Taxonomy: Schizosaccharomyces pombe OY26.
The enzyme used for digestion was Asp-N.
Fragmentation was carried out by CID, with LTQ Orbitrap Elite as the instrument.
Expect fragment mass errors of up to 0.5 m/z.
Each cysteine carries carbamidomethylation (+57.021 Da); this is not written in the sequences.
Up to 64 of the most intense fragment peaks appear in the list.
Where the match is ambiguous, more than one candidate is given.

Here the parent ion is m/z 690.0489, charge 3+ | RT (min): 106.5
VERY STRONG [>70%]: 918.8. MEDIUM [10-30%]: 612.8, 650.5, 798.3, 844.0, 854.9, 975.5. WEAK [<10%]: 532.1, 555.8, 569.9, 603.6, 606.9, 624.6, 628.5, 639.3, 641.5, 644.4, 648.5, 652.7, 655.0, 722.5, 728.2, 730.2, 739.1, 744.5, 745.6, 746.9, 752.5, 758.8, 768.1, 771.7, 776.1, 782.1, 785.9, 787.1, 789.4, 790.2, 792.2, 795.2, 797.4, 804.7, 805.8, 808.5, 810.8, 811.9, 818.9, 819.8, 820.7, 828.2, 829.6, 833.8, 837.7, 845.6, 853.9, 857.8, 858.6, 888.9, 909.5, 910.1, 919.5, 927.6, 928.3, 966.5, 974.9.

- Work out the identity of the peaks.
  918.8 (b17(2+)), 975.5 (b18(2+) +I), 650.5 (b18(3+)), 612.8 (b17(3+) or y17-H2O(3+))

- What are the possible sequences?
  DVFVGKLIHTPSLGELEIT (secure, 99%)

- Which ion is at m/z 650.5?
  mz=650.5; ion=b18(3+); description=the first 18 residues (DVFVGKLIHTPSLGELEI), charge 3+

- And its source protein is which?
  Probable guanine deaminase (SPCC1672.03c, O14057), residues 7 to 25.